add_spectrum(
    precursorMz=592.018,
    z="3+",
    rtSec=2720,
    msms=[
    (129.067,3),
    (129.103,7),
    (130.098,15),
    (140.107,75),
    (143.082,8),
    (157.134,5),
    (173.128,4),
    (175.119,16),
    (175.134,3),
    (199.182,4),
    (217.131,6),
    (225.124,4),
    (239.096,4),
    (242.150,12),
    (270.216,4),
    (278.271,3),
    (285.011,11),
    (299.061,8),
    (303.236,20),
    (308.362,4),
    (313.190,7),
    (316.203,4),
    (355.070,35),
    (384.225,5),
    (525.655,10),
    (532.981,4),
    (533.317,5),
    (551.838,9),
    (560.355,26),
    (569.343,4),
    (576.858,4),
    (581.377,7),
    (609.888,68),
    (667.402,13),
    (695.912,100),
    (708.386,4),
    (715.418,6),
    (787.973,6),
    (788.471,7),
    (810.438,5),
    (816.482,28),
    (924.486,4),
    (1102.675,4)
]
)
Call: AAGK[Propionyl]GDVPTK[Propionyl]RPPVLR
Match confidence: strong, 90%
Mods: propionylation on K4 and propionylation on K10
Chemical formula: C79H136N24O22
Intensity explained: 57%
Cleavages seen: 8 of 15
Source protein: Large ribosomal subunit protein eL8 (RPL7A, P62424)
Residues: 122-137
Organism: Homo sapiens
Ions assigned:
y1 175.119
y5 581.377
y9++ 560.355
y10++ 609.888
y11++ 667.402
y12++ 695.912
y13++ 787.973
y13+++ 525.655
y14++ 816.482
b2 143.082
b4 384.225
y9-NH3 1102.675
y9-NH3++ 551.838
int. AG 129.067
int. GK[Propionyl] 242.150
int. AGK[Propionyl] 313.190
y13++ 13C 788.471

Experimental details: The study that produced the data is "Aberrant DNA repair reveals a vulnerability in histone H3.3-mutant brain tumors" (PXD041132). The sample comes from Homo sapiens. Recorded for this sample: run type: blank. Protein cleavage by trypsin. Fragment spectra were generated by HCD and measured on Q Exactive HF.